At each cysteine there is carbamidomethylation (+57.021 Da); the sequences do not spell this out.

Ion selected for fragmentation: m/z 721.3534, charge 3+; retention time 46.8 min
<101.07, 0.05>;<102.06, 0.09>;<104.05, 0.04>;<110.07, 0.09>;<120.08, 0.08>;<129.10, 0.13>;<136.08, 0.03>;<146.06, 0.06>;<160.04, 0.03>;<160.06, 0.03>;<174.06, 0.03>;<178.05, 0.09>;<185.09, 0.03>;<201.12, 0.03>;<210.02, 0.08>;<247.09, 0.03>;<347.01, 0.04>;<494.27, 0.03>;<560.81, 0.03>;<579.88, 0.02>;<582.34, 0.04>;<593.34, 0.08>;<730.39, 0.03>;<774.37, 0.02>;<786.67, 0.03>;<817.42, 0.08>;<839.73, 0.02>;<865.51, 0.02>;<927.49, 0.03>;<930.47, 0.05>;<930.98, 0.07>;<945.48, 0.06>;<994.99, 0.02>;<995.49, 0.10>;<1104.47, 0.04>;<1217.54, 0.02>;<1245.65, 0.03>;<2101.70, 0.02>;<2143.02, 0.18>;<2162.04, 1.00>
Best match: (ac)-MEGECRVLSIQSHVVRGY
How sure: 0.90
Chemical formula: C91H148N28O29S2 | Mass error: -1.1 ppm | From protein: Pyridoxal kinase (Pdxk, Q8K183) | Taxon: Mus musculus | Observed mass: 2161.038 Da
Assigned peaks: immonium Q at 101.07 | immonium E at 102.06 | immonium M at 104.05 | immonium H at 110.07 | immonium Y at 136.08 | a1 at 146.06 | b1 at 174.06 | y4 at 494.27 | y5 at 593.34 | y6 at 730.39 | y7 at 817.42 | y8-18 at 927.49 | y16(2+) at 930.47 | y8 at 945.48 | y17(2+) at 994.99 | b9 at 1104.47 | b10 at 1217.54 | parent at 2162.04

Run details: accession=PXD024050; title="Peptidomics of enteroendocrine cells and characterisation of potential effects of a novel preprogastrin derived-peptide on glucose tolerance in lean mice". The sample comes from Mus musculus. Sample preparation did not include digestion with a protease. Source instrument: Q Exactive.